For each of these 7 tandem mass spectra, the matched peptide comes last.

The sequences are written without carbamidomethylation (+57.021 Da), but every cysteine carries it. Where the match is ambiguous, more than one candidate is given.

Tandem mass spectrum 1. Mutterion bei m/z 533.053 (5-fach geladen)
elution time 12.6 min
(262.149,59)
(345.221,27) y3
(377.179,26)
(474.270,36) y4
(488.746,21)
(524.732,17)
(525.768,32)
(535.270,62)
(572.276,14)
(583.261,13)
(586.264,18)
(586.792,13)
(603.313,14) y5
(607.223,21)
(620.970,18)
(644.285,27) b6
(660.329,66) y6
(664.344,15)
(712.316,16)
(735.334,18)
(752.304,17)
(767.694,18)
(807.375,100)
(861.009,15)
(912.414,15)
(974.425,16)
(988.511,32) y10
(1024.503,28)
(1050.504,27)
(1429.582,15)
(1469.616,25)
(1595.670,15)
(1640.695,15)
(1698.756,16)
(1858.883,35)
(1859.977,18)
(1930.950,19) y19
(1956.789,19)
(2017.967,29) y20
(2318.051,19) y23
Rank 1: TEIGQDSAFGNHHAAHGSALGEEGIR
Confidence in the match: 0.90
Modified residues: none
Formula: C111H169N37O40
Share of listed intensity explained: 26%
Bonds covered: 8 of 25
Observed mass: 2660.229 Da

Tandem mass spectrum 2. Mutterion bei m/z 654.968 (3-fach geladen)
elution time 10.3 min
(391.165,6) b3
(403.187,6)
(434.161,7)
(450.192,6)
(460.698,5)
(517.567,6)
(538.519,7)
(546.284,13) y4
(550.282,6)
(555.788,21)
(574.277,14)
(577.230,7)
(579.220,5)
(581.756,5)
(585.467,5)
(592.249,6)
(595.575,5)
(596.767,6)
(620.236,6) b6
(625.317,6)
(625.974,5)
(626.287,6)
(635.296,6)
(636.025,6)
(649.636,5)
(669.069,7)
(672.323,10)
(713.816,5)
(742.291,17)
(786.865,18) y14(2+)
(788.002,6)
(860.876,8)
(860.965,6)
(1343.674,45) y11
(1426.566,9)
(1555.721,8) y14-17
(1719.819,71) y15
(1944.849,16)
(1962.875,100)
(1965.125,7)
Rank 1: DQFGGDPHEPLSHHPHR
Confidence in the match: 0.90
Modified residues: none
Formula: C85H119N29O26
Share of listed intensity explained: 33%
Bonds covered: 4 of 16
Observed mass: 1961.882 Da

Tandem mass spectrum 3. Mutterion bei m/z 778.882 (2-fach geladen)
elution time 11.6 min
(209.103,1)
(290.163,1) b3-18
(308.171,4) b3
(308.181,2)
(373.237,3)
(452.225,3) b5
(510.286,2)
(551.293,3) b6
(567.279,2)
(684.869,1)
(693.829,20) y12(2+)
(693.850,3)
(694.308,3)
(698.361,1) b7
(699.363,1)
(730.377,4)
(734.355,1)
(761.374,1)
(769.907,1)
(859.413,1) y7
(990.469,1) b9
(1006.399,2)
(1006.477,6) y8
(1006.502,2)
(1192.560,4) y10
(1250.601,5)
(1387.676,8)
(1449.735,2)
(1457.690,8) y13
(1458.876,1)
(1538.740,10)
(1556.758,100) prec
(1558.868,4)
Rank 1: VAHGSVFEYGHPTR
Confidence in the match: 0.99
Modified residues: none
Formula: C70H101N21O20
Share of listed intensity explained: 72%
Bonds covered: 8 of 13
Observed mass: 1555.749 Da

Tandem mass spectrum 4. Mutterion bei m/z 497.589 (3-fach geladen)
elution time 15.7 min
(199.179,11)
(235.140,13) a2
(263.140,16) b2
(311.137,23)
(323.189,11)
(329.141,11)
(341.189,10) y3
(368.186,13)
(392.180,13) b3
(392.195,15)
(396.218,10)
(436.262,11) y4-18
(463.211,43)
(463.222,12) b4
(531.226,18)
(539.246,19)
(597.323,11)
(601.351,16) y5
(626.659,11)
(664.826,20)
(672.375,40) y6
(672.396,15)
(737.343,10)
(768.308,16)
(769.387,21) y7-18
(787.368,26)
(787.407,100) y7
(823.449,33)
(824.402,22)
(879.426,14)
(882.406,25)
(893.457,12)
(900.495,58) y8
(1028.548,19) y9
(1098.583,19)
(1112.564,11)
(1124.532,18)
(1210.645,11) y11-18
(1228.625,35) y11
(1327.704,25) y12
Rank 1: YVEAQLDAFLHGK
Confidence in the match: 0.99
Modified residues: none
Formula: C69H103N17O20
Share of listed intensity explained: 48%
Bonds covered: 9 of 12
Observed mass: 1489.745 Da

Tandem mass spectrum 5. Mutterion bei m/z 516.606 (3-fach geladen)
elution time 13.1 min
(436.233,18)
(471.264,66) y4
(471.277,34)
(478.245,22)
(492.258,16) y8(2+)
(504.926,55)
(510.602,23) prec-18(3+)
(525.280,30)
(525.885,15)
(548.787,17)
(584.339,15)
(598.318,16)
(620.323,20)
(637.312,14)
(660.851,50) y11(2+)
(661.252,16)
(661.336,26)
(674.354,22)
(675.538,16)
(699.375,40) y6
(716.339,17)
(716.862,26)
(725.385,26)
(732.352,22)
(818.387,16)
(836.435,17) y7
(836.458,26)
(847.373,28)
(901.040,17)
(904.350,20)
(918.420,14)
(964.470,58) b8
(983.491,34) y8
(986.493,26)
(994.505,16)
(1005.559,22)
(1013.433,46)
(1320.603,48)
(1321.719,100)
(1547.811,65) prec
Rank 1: VQSHLFHDLPQAR
Confidence in the match: 0.99
Modified residues: none
Formula: C69H106N22O19
Share of listed intensity explained: 31%
Bonds covered: 6 of 12
Observed mass: 1546.796 Da

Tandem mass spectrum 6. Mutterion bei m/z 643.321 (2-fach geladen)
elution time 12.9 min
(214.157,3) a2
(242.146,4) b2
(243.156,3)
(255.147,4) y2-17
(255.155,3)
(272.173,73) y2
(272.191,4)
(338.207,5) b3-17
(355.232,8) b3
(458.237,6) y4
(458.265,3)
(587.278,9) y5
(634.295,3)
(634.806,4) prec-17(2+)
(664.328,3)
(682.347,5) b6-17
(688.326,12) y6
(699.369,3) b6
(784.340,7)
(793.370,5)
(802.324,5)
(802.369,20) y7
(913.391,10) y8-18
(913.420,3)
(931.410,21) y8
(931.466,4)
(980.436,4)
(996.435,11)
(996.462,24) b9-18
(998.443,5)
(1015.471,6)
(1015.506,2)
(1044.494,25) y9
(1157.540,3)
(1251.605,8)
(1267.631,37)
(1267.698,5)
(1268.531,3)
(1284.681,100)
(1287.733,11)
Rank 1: QLLENTEADPR
Confidence in the match: 0.99
Modified residues: none
Formula: C53H88N16O21
Share of listed intensity explained: 50%
Bonds covered: 7 of 10
Observed mass: 1284.627 Da

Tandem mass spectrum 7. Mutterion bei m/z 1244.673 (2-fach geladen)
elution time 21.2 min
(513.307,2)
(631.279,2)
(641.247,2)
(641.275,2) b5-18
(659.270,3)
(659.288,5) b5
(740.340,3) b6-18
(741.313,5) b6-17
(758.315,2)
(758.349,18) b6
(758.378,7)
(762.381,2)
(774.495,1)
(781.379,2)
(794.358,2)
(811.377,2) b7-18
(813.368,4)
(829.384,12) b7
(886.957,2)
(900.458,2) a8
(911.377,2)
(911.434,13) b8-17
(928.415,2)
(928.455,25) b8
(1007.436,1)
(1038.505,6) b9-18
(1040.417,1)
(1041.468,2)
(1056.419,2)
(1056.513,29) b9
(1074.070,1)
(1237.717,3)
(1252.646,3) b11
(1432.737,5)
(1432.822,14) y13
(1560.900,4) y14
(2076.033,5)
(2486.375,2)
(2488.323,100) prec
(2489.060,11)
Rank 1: FFYSNVAVQPVTSFQFLVAVPK
Confidence in the match: 0.90
Modified residues: none
Formula: C122H178N26O30
Share of listed intensity explained: 78%
Bonds covered: 6 of 21
Observed mass: 2487.331 Da

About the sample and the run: The digesting enzyme was trypsin. Tandem mass spectra were obtained on autoflex by means of CID fragmentation.